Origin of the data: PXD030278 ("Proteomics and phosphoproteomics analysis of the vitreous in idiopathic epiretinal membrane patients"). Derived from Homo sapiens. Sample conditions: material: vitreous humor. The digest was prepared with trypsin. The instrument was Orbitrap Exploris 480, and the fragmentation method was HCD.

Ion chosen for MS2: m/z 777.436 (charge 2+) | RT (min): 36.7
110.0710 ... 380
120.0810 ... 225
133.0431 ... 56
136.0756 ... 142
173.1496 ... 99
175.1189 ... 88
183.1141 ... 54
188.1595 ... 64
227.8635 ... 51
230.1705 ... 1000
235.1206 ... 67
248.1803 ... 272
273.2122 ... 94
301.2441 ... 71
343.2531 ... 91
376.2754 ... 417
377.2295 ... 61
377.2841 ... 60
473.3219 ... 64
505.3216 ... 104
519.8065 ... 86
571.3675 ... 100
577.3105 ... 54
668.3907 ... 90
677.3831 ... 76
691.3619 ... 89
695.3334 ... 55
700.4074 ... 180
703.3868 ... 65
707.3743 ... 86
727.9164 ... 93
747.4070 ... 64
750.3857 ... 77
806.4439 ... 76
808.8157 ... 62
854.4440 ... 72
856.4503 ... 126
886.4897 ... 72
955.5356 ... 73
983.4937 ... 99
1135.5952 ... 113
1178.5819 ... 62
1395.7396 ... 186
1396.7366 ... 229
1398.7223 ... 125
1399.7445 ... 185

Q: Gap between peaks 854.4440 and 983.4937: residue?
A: gap=129.0497; residue=glutamate (E); residue mass=129.0426

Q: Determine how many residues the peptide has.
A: 7 residues in total.

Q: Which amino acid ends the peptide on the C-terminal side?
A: Residue: lysine (K).

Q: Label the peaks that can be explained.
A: 230.17 [tag ion]; 376.28 [y_1]; 700.41 [b_3]; 136.08 [imm Y]; 505.32 [y_2]; 571.37 [b_2]; 983.49 [y_5]; 343.25 [b_1]; 668.39 [y_3]; 854.44 [y_4]; 886.49 [b_4]; 1178.58 [b_6]

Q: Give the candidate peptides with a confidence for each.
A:
#1 [TMT6plex]-IK[Succinyl]EWYEK[TMT6plex] (good)